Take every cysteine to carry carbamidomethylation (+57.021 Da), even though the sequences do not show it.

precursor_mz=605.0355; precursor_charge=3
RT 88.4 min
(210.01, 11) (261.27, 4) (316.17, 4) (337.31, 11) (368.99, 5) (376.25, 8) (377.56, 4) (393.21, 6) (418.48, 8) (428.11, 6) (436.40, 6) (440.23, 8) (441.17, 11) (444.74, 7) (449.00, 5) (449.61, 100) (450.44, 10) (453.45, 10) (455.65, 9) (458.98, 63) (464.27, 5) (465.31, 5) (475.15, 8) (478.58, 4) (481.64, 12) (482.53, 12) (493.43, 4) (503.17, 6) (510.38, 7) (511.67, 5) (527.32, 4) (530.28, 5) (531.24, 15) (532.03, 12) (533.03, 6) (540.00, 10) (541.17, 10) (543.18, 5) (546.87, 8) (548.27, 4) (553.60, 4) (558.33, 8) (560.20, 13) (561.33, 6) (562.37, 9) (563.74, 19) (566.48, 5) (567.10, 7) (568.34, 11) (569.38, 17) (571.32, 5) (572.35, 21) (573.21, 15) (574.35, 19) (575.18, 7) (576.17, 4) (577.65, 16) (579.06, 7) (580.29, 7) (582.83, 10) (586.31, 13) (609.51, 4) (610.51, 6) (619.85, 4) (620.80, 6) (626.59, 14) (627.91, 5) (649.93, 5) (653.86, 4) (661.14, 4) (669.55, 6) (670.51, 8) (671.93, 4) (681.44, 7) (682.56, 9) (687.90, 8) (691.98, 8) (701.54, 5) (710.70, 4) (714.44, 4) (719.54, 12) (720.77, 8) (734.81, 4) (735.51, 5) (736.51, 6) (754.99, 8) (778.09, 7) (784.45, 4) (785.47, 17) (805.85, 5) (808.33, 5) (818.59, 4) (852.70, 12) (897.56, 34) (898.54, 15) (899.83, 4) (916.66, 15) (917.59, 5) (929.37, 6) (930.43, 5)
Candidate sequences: {"FRSILLSVPLLVVDNK": "90%"}
Modified residues: none | Theoretical neutral mass: 1812.0873 Da | Error: -1.5 ppm | Bond coverage: 6 of 15 | Organism: Homo sapiens | Observed mass: 1812.085 Da | Order not fixed by the main ion series: F1-V8, P9-L10, N15-K16
Interpreted peaks:
y2	261.27
y3	376.25
y4	475.15
y5	574.35
y8	897.56
y8++	449.61
b8	916.66
b8++	458.98
b10++	563.74
b13++	719.54
y5 isotope	575.18
y8 isotope	898.54
b8 isotope	917.59

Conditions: Material from Homo sapiens was analysed. Conditions of this sample: strain: 38HK (HPV38 E6/E7-transformed keratinocytes); material: nuclear protein extract; extract: tandem affinity purification (IgG then calmodulin). Digested with trypsin. Fragment spectra were generated by CID and measured on LTQ Orbitrap Elite. The fragment scans are low resolution (about ±0.5 m/z).